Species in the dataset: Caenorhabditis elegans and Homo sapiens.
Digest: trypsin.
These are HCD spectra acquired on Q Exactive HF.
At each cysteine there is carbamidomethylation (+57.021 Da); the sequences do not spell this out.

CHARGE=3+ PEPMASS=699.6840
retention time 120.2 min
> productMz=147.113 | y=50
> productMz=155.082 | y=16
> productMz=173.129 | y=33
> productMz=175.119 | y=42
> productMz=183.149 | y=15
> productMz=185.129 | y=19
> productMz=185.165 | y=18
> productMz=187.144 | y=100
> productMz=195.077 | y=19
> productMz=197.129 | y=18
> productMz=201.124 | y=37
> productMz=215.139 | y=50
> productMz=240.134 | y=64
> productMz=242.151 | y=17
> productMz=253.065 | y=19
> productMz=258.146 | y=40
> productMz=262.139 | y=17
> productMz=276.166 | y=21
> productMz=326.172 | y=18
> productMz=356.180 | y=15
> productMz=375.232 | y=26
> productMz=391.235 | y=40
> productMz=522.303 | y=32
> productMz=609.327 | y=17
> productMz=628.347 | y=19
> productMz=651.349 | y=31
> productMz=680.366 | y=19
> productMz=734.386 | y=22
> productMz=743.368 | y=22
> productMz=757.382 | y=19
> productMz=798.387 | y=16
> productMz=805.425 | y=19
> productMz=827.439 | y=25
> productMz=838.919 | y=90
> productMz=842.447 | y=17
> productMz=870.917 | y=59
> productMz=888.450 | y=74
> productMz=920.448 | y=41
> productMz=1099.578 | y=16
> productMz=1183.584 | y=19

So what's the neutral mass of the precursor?
Neutral mass = 3 × (m/z − 1.00728) = 2096.030 Da.

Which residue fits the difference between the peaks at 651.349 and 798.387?
The interval measures 147.038 and matches methionine (M) with oxidation, residue mass 147.035.

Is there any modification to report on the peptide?
Yep: oxidation on M14.

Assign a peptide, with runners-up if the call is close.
{"GSIVGSRLDVDEAM[Oxidation]EFVTR": 0.99}

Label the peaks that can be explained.
838.919 -> y15-CH4SO++; 888.450 -> y16-CH4SO++; 240.134 -> b3-H2O; 870.917 -> y15++; 175.119 -> y1; 920.448 -> y16++; 258.146 -> b3; 522.303 -> y4; 651.349 -> y5; 375.232 -> y3; 734.386 -> y6-CH4SO; 276.166 -> y2; 805.425 -> y7-CH4SO; 326.172 -> y5++; 1099.578 -> b11; 798.387 -> y6